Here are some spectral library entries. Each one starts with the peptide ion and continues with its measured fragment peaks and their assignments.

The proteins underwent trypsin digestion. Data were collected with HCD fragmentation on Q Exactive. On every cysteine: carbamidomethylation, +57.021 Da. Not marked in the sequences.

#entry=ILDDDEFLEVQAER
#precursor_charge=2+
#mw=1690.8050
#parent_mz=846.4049
m/e            Rel. Int. [%]  Annotation
--------------------------------------------
120.081        5              Imm-F
136.076        24
147.113        15
159.092        5
169.097        5
169.135        5
173.129        9
175.119        36             y1
185.166        8
188.071        11
199.181        69             a2
201.123        12
205.098        7
216.098        9
227.176        29             b2
228.135        9              VQ internal
231.062        6              DD internal
245.078        8              DE internal
260.197        7
262.118        7
375.199        37             y3
409.258        8
459.170        13             LDDD internal
475.128        8
503.258        56             y4
588.215        9
602.329        69             y5
731.371        99             y6
823.529        9
844.455        86             y7
912.519        13
924.435        13
947.499        13
976.512        21
986.472        11
991.527        86             y8
992.516        47
1120.575       43             y9
1121.562       11
1183.553       15
1235.586       28             y10
1350.613       27             y11
1351.638       12
1465.656       100            y12
1466.636       78
$$$$
Est. probability: 0.90

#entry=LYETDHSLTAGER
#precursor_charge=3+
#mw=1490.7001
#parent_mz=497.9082
m/e            Rel. Int. [%]  Annotation
--------------------------------------------
129.103        15
136.076        100            Imm-Y
159.093        8
173.129        15             SL-CO internal
175.119        27             y1
188.072        18
201.125        7              SL internal
205.098        5
225.099        5              HS internal
249.160        97             a2
253.095        6              DH internal
265.119        7              YE-CO internal
277.156        14             b2
293.115        5              YE internal
354.141        6              TDH internal
361.184        7              y3
426.722        16             y8-H2O^2
432.221        23             y4
435.727        33             y8^2
437.179        7
465.174        7
484.232        5              y9-H2O^2
493.247        7
533.269        38             y5
535.255        7              y10-NH3^2
543.762        28             y10^2
560.283        19
590.276        38
599.280        86             y11-H2O^2
608.283        66             y11^2
646.253        6
646.353        43             y6
659.353        6
680.812        17             y12-H2O^2
689.817        54             y12^2
733.384        83             y7
870.444        21             y8
1087.544       6
$$$$
Est. probability: 0.99

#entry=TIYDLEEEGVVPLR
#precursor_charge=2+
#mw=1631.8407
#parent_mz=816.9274
m/e            Rel. Int. [%]  Annotation
--------------------------------------------
129.102        5
130.065        10
130.086        5
136.076        40             Imm-Y
147.113        11
159.092        4
173.129        13
175.119        14             y1
185.165        3
187.144        90             a2
187.161        5
188.071        6
197.131        3              b2-H2O
201.124        8
205.097        8
207.113        3
215.140        40             b2
235.144        15
237.135        3
242.151        4
243.134        5              LE internal
260.198        6
262.119        10
263.139        5
279.097        15             YD internal
279.129        3
299.172        4
312.151        2
324.124        3
344.118        3
368.231        5              y3-NH3
378.204        3              b3
385.208        4              EGVV internal
385.257        100            y3
392.182        10             IYD internal
437.250        12
457.202        3
475.222        18             b4-H2O
484.325        40             y4
493.231        13             b4
504.325        9
521.221        4
571.319        3
583.396        3              y5
606.314        4              b5
640.416        43             y6
734.141        4
769.459        36             y7
898.499        49             y8
960.515        13
962.519        6
1027.544       55             y9
1099.519       4
1126.548       4
1140.635       29             y10
1255.653       30             y11
1418.721       41             y12
$$$$
Est. probability: 0.99

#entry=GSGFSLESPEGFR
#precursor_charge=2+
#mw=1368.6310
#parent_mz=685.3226
m/e            Rel. Int. [%]  Annotation
--------------------------------------------
120.081        35             Imm-F
129.103        3
136.076        7
145.061        3              b2
173.128        8              SL-CO internal
175.119        8              y1
177.102        14
184.072        13             b3-H2O
185.165        6
187.144        3
197.129        7
201.087        3
201.123        3              SL internal
202.082        3              b3
203.081        3
207.113        2
212.102        7
215.139        7
228.135        9
230.113        6
260.196        3
268.166        3
272.172        8
274.118        3              SGF-H2O internal
292.128        7              SGF internal
303.144        14
313.165        2
321.156        26             a4
325.188        6
331.177        27
349.151        12             b4
359.029        10
366.176        6
379.208        18             y3
384.186        3
408.192        3
429.088        3
471.293        32
503.262        3
526.252        3
529.221        3
531.254        9              b6-H2O
570.360        6
588.278        3              y5-NH3
605.305        48             y5
641.396        8
660.305        3              b7-H2O
692.336        96             y6
712.438        12
740.389        2
803.368        11             y7-H2O
810.444        5
811.449        6
821.379        95             y7
825.524        6
934.462        49             y8
954.552        2
1003.494       6              y9-H2O
1004.485       5
1021.496       100            y9
1080.518       3
1168.537       3
1182.546       3
1225.572       2
$$$$
Est. probability: 0.99